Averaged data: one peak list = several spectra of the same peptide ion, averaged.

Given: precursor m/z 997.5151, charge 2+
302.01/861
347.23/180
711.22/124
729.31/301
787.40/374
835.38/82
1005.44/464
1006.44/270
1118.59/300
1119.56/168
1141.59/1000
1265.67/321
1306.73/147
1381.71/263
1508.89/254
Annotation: 787.40: y(8) | 1005.44: y(10) | 1118.59: y(11) | 1265.67: y(12) | 1508.89: y(14) | 302.01: b(3) | 729.31: b(7) | 1306.73: b(12) | 711.22: b(7)-H2O | 1006.44: y(10) M+1 | 1119.56: y(11) M+1
Likeliest peptide: ADDALKDFLAFVGGEANLK
Est. probability: 0.90
Not ruled out: -
Chemical formula: C90H140N22O29
Explained intensity: 70%
Residues whose order the peaks leave open: A1-D3, A4-L5, K6-D7, A10-F11, G13-K19

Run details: Species sampled: Zea mays. Peptides were fragmented with HCD. Fragment masses are of low resolution, good to about 0.5 m/z.